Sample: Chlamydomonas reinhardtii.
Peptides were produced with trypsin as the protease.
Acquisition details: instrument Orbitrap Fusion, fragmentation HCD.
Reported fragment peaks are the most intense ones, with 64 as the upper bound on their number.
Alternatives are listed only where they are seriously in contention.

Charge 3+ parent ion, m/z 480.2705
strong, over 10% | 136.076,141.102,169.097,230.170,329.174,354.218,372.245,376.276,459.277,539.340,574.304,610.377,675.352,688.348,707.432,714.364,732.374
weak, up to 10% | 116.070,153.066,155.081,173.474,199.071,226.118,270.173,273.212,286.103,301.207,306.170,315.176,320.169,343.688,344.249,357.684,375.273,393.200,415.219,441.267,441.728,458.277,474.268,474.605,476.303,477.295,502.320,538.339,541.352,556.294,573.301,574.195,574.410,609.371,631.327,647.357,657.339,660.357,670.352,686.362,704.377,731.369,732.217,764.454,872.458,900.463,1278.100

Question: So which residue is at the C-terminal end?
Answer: Lysine, i.e. K.

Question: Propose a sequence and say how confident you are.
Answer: [+229.1629]-AASDTGPAYK[+229.1629] [very strong, 99%]

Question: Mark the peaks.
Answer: 136.076 = immonium Y, 141.102 = internal PA-CO, 155.081 = internal GP, 169.097 = internal PA, 226.118 = internal GPA, 230.170 = whole tag, 270.173 = y2(2+), 273.212 = a1, 301.207 = b1, 344.249 = a2, 354.218 = y4(2+), 372.245 = b2, 376.276 = y1, 441.267 = b3-H2O, 459.277 = b3, 474.268 = p-H2O(3+), 474.605 = p-H2O(3+)+i, 539.340 = y2, 556.294 = b4-H2O, 574.304 = b4, 610.377 = y3, 647.357 = a5, 657.339 = b5-H2O, 675.352 = b5, 704.377 = a6, 707.432 = y4, 714.364 = b6-H2O, 732.374 = b6, 764.454 = y5, 900.463 = b8

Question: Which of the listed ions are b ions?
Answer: b1, b2, b3, b4, b5, b6 and b8.

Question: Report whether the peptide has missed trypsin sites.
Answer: No missed sites.